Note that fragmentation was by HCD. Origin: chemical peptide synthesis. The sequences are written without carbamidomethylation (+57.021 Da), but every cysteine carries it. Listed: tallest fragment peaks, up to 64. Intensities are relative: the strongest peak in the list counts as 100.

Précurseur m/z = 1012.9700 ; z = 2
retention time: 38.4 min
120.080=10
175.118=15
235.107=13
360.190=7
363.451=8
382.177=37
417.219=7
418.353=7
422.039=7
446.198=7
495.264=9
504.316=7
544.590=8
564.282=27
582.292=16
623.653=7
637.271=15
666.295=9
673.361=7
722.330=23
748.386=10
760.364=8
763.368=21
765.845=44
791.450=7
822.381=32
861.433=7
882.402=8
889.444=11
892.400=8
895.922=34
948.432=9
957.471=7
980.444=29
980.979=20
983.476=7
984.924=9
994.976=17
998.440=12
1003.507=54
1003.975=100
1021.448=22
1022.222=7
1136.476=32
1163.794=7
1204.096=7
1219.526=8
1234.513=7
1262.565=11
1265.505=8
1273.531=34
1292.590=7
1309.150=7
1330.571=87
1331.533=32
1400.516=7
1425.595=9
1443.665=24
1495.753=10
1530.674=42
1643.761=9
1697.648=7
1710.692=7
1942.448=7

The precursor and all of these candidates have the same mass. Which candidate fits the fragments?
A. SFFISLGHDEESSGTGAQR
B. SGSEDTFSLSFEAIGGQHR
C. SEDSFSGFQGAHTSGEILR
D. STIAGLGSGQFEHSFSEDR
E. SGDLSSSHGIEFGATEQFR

Option A. The matched b and y ions number 21 for A, 1 for B, 1 for C, 3 for D and 1 for E.

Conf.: very high, 99%
Ions assigned: imm(F) = 120.080, y1 = 175.118, b2 = 235.107, b3 = 382.177, b4 = 495.264, b5-H2O = 564.282, b5 = 582.292, y12 2+ = 637.271, b12-H2O 2+ = 666.295, y14 2+ = 722.330, y8 = 763.368, y15 2+ = 765.845, y16 2+ = 822.381, b8 = 889.444, y9 = 892.400, y17 2+ = 895.922, precursor-H2O 2+ = 1003.975, y10 = 1021.448, y11 = 1136.476, b11 = 1262.565, y12 = 1273.531, y13 = 1330.571, y14 = 1443.665, y15 = 1530.674, y16 = 1643.761